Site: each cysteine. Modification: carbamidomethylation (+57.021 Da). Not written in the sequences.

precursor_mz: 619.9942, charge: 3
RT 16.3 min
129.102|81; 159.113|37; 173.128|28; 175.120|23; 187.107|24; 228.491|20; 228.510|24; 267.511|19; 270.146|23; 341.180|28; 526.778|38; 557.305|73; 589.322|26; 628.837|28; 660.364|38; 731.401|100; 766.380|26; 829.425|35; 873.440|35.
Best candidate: LSSDKAGPDKQAAEALTR - 0.90
Elemental formula: C77H132N24O29; Bonds covered: 6 of 17; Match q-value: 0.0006; From protein: DNA-directed DNA polymerase (CCNA_03867, A0A0H3CCP5); Location: 89-106; Neutral mass: 1856.961 Da; Order not shown by the fragments: L1-S2, S3-A6, G7-Q11, E14-T17
Fragment annotation:
129.102|81 = unknown; 159.113|37 = unknown; 173.128|28 = a2; 175.120|23 = y1; 187.107|24 = unknown; 228.491|20 = unknown; 228.510|24 = unknown; 267.511|19 = unknown; 270.146|23 = b3-H2O; 341.180|28 = internal PDK; 526.778|38 = unknown; 557.305|73 = unknown; 589.322|26 = y5; 628.837|28 = y12^2+; 660.364|38 = y6; 731.401|100 = y7; 766.380|26 = unknown; 829.425|35 = y16^2+; 873.440|35 = unknown.

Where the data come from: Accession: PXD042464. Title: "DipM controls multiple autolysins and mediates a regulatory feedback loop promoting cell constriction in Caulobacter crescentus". Sample origin: Caulobacter vibrioides. Sample details: strain: NA1000 derivative; material: cells; extract: anti-FLAG co-immunoprecipitation after formaldehyde crosslinking. Protease for the digest: trypsin. The fragmentation method was HCD, and the measurements were made on Q Exactive Plus.